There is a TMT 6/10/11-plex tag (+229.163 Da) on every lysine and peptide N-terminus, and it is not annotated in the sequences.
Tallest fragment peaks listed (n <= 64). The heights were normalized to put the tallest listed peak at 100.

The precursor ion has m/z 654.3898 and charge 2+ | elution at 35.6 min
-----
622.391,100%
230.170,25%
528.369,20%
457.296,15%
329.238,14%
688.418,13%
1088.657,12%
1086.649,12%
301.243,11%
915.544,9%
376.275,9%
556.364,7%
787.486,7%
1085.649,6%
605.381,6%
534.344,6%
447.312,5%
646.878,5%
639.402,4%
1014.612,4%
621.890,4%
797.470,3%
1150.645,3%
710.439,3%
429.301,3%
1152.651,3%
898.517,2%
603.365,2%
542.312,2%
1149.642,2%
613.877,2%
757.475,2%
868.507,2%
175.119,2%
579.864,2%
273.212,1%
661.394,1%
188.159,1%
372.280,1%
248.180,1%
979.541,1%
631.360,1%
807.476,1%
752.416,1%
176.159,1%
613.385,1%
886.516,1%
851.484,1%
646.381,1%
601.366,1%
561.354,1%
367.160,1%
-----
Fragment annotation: p-CH4SO²⁺ (622.39); whole tag (230.17); a3 (528.37); b2 (457.30); b1 (329.24); y5-CH4SO (688.42); a1 (301.24); y7-CH4SO (915.54); y1 (376.28); b3 (556.36); y6-CH4SO (787.49); y4 (605.38); y3 (534.34); y2 (447.31); b4-CH4SO (639.40); b6-CH4SO (797.47); b5-CH4SO (710.44); a2 (429.30); b7-CH4SO (868.51); y7 (979.54); y5 (752.42); y6 (851.48)
Best candidate: VQVM(ox)ASAK, probability 99%
Modified residues: oxidation on M4; Molecular formula: C51[13C]8H104N12[15N]2O16S; Theoretical neutral mass: 1306.7685 Da; Precursor error: -2.6 ppm; Matched intensity: 76%; Observed mass: 1306.765 Da; Order taken from the database: none

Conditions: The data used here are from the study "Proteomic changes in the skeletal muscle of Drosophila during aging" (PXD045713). Sample from Drosophila melanogaster. Sample conditions: run type: fraction series; strain: w1118; material: thorax (skeletal muscle), male; mixed conditions: age 1 week and 8 weeks; fraction: 5. Peptides were produced with trypsin as the protease. MS2 spectra: HCD, acquired on Orbitrap Fusion.